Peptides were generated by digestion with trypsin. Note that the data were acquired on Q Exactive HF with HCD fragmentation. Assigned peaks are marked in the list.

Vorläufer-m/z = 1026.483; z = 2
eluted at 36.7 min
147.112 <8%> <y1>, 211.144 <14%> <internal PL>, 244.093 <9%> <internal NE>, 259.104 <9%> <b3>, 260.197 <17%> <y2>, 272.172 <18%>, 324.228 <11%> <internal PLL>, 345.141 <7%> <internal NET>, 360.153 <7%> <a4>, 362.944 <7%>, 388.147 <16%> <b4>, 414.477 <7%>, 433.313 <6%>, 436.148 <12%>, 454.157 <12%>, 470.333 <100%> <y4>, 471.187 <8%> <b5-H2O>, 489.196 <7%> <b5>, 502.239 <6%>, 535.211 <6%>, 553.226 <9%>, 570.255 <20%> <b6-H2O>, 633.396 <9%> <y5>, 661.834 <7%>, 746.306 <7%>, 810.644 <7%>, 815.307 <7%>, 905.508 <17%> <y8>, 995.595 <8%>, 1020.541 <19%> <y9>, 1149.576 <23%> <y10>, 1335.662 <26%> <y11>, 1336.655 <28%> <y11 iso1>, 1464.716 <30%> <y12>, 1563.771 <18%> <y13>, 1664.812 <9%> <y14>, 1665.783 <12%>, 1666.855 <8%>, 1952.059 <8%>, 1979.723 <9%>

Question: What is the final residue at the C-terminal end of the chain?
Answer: Lysine, symbol K.

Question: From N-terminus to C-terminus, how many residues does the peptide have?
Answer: The peptide is 18 residues long.

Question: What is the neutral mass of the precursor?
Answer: Applying (m/z − 1.00728) × 2 yields 2050.951 Da.

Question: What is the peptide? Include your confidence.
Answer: GSNETVEWEDGNTYPLLK
Confidence: almost certain
Other contenders: none